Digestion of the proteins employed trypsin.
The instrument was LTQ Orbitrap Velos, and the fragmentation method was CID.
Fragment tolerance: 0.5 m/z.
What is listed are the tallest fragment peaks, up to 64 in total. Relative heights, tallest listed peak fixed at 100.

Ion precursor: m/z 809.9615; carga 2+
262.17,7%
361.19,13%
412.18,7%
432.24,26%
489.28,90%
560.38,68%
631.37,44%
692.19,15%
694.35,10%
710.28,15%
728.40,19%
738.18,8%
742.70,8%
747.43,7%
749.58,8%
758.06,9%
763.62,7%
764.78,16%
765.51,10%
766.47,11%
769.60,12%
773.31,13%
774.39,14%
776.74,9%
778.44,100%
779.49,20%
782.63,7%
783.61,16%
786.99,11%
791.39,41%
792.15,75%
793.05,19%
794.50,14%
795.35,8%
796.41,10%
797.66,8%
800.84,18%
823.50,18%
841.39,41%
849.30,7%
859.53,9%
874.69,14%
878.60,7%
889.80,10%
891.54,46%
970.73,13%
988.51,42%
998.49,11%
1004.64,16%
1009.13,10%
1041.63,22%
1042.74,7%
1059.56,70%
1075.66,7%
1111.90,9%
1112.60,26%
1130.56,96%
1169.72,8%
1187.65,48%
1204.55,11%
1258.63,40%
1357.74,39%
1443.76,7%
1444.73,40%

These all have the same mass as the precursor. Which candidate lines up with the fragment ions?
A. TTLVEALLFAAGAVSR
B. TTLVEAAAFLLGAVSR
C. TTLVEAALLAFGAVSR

A. Ion matches (b and y): 20 for A, 12 for B and 12 for C.

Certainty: 0.99
Peak annotations:
262.17,y2+
361.19,y3+
432.24,y4+
489.28,y5+
560.38,y6+
631.37,y7+
710.28,b7-H2O+
728.40,b7+
778.44,y8+
779.49,y8+ M+1
800.84,parent-H2O++
823.50,b8-H2O+
841.39,b8+
891.54,y9+
988.51,b9+
1004.64,y10+
1041.63,b10-H2O+
1042.74,b10-H2O+ M+1
1059.56,b10+
1075.66,y11+
1112.60,b11-H2O+
1130.56,b11+
1169.72,b12-H2O+
1187.65,b12+
1204.55,y12+
1258.63,b13+
1357.74,b14+
1444.73,b15+